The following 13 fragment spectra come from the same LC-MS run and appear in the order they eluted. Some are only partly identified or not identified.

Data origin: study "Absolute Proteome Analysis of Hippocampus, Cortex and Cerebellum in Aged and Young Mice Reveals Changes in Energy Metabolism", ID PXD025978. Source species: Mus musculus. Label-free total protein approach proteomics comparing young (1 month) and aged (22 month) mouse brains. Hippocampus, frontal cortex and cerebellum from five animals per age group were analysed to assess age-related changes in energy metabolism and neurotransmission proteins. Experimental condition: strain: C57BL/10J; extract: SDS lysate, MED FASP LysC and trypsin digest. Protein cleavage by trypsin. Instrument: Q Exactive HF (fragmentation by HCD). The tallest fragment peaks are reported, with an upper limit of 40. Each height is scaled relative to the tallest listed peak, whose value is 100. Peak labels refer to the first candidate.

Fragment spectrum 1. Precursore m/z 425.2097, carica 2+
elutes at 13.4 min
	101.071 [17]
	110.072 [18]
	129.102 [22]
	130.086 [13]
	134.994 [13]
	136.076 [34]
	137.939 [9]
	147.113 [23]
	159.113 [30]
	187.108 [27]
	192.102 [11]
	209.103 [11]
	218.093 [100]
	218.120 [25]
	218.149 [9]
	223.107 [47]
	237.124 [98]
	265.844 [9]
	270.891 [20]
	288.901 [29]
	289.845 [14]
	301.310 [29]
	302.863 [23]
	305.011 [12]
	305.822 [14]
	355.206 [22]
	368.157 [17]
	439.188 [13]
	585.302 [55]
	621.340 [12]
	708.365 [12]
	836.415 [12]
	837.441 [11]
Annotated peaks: -
Possible identities: none found

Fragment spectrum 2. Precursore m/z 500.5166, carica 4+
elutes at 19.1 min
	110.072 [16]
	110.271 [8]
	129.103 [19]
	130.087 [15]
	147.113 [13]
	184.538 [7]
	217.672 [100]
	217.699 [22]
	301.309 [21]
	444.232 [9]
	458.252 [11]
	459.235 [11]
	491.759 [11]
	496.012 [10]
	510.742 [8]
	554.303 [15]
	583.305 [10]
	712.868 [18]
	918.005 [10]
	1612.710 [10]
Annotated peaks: -
Possible identities: not identified

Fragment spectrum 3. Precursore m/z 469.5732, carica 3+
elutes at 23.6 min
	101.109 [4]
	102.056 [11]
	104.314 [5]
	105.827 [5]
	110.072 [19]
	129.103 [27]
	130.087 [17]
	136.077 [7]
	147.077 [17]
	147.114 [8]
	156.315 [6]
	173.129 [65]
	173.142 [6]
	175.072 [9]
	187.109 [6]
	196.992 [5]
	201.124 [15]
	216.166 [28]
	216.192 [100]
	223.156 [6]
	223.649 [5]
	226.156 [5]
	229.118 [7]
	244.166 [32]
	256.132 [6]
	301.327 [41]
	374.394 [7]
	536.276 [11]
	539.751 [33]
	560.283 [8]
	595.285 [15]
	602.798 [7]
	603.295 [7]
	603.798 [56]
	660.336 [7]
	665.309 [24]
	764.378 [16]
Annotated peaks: -
Possible identities: no peptide assigned

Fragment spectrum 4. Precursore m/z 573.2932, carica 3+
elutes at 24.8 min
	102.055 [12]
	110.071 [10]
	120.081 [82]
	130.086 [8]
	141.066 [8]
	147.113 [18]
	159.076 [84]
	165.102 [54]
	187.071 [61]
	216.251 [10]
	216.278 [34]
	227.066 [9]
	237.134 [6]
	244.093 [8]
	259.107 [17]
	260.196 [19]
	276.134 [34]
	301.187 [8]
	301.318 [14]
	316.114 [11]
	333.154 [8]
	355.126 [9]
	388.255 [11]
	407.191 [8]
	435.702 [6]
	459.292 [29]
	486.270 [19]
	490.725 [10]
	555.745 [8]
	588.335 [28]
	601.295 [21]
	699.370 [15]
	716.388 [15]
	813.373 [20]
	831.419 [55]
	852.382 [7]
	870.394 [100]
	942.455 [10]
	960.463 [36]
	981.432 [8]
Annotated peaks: -
Possible identities: unidentified
A peptide near this m/z would explain some peaks: DAEDQEAQLK [z=2] - y1 147.113, b2 187.071, y2 260.196, b3 316.114, y3 388.255, y4 459.292, y5 588.335, y7 831.419, y8 960.463

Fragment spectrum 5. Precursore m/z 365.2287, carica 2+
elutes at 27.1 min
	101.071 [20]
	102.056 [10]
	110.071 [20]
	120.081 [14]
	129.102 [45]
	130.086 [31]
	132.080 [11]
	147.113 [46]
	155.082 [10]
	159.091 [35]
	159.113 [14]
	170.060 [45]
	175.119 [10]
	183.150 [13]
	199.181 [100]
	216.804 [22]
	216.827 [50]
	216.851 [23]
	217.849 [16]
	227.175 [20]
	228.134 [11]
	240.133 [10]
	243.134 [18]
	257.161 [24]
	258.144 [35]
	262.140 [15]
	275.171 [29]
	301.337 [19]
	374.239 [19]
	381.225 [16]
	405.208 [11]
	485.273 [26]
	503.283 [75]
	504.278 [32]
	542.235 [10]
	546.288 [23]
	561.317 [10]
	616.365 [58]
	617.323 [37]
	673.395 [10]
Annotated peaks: -
Possible identities: none found

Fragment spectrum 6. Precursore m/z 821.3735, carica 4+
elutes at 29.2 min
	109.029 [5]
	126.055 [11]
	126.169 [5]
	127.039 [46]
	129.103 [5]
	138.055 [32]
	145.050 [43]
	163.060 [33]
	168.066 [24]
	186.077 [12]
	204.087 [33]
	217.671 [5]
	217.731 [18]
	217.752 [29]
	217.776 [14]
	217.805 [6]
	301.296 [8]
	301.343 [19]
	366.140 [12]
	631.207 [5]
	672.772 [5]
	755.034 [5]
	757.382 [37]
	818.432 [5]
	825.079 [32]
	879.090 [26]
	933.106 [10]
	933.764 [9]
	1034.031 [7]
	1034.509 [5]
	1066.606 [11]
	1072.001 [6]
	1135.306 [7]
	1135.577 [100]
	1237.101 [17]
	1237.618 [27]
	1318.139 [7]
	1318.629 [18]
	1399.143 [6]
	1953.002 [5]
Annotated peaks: -
Possible identities: unknown

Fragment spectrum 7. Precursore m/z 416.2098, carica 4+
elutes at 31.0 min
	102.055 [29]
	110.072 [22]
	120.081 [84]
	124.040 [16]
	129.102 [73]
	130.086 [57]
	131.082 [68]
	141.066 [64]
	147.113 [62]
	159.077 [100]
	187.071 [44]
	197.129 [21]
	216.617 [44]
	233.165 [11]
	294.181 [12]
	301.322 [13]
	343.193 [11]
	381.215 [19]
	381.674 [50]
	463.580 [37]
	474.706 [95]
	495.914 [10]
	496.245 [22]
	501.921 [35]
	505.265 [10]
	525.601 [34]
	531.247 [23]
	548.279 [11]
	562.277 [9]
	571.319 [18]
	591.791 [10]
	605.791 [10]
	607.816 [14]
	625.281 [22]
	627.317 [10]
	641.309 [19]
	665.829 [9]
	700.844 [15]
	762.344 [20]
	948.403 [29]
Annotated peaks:
147.113,y1 +K
294.181,y2 +F
381.215,y3 +S
463.580,y11³⁺
501.921,y12³⁺ +D
525.601,y13³⁺ +A
159.077,b2 +SA
641.309,b11²⁺
129.102,y1-H2O
130.086,y1-NH3
141.066,b2-H2O
131.082,a2
187.071,internal-AD
110.072,Imm-H
120.081,Imm-F
Possible identities:
1. SADHDRARLMQSFK | 90%
Modified residues: none
Error: -0.2 ppm
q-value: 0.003
Protein match: Ras/Rap GTPase-activating protein SynGAP (Syngap1, F6SEU4)
Species: Mus musculus

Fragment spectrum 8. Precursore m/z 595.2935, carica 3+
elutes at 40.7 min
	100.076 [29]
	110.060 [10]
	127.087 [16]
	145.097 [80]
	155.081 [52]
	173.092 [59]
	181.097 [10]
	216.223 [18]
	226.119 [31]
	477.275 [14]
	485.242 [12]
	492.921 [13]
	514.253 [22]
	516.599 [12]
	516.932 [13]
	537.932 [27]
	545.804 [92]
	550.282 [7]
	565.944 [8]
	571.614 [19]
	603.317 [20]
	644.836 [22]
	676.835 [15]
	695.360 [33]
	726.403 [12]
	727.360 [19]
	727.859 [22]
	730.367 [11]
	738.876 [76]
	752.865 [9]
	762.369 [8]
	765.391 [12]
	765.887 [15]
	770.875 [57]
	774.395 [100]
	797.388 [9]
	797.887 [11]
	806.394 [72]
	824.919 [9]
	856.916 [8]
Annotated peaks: -
Possible identities: not identified

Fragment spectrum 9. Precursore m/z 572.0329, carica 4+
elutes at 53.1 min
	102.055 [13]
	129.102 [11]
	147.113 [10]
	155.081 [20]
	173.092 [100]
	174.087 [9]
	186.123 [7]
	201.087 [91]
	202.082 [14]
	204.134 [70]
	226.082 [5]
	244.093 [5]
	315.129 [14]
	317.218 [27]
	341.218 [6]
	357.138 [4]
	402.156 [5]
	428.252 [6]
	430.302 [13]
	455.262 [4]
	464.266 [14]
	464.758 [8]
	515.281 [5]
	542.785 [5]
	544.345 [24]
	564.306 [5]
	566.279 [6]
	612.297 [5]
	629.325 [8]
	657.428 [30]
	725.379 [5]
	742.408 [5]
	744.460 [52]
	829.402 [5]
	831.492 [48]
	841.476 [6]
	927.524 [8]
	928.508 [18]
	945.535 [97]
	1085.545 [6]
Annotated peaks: -
Possible identities: unassigned

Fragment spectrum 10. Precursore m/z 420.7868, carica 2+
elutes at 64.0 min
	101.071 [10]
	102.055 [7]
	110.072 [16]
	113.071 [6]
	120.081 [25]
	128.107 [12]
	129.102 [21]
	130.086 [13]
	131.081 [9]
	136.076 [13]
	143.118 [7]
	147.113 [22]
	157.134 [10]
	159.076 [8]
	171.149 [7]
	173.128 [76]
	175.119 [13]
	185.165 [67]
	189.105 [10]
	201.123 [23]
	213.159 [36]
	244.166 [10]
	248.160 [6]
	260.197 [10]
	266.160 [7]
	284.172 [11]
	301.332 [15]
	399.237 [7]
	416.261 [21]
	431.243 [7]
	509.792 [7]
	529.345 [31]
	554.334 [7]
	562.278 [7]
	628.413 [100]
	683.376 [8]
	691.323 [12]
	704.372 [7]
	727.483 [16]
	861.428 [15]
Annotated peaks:
175.119,y1 +R
416.261,y3 +LQ
529.345,y4 +L
628.413,y5 +V
727.483,y6 +V
213.159,b2 +IV
399.237,y3-NH3
185.165,a2
101.071,Imm-Q
Possible identities:
1. IVVLLQR | 55%
2. LVVLLQR | 30%
Leucine and isoleucine cannot be told apart here.
Further peaks fit a co-eluting peptide: TVVTGIEMFHK [z=3] - y1 147.113, b2 201.123, y2 284.172, y3 431.243, y4 562.278, y5 691.323, y7 861.428

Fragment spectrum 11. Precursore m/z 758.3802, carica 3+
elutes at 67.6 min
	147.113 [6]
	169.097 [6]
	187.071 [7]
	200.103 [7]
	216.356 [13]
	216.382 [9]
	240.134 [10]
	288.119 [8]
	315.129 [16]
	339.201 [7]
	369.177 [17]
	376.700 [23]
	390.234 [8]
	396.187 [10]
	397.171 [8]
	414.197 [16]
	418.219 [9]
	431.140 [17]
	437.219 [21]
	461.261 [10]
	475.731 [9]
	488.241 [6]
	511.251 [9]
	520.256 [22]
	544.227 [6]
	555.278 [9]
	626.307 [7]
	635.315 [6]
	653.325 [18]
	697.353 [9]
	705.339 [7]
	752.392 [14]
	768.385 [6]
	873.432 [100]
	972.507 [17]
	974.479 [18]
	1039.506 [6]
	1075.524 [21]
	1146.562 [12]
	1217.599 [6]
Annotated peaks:
147.113,y1 +K
1039.506,y9
520.256,y9²⁺
653.325,b11²⁺
475.731,y8-H2O²⁺
511.251,y9-H2O²⁺
1217.599,b10-NH3
Possible identities:
1. RDQSFTTWLVAM(+15.99)NTTTKEK | 40%

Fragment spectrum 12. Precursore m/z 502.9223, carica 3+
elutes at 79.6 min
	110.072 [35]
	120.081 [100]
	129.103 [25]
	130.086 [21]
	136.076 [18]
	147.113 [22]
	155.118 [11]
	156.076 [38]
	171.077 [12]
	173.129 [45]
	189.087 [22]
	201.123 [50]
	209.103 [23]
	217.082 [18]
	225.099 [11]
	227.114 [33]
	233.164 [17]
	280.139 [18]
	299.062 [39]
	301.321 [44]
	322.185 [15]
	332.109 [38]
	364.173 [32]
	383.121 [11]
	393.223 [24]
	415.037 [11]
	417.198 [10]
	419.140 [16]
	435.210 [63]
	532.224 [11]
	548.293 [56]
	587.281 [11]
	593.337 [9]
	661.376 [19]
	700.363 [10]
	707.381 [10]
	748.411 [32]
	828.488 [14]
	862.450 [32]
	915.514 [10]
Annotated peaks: -
Possible identities: no peptide assigned

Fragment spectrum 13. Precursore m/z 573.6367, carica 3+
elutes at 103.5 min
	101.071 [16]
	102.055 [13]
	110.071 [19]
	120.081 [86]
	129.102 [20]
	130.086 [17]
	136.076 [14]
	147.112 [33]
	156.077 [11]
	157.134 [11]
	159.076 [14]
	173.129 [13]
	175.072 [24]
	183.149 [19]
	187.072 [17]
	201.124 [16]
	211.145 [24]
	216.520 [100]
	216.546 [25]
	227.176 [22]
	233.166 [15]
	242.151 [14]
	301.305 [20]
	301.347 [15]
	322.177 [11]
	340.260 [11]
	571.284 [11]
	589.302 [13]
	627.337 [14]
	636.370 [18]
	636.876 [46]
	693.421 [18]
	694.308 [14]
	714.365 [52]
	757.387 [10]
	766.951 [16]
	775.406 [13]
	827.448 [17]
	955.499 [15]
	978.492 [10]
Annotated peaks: -
Possible identities: not identified